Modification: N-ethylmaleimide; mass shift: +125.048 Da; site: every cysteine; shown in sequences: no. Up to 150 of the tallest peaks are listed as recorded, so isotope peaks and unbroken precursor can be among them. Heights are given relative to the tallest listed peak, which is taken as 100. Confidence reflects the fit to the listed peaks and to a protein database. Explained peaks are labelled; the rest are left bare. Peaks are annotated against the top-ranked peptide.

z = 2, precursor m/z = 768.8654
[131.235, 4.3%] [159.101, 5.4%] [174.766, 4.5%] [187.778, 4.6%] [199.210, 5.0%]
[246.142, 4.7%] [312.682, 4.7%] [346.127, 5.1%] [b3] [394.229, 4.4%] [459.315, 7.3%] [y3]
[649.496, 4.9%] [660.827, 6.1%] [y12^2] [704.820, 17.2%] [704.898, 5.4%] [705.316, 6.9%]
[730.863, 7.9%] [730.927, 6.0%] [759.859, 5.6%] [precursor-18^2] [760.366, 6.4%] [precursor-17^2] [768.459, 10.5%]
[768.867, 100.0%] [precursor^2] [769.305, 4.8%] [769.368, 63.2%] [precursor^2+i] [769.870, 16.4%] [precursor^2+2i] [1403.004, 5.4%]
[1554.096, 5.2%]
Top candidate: TDEVSSDASADRRK
Confidence: weak, 60%
Next best: nothing close

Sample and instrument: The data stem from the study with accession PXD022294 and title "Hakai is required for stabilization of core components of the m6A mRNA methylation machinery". Organism(s): Drosophila melanogaster. Conditions of this sample: strain: S2R+; material: cells; genotype: control knockdown (lacZ dsRNA). The peptides come from proteins digested with trypsin. Acquired on Q Exactive Plus with HCD.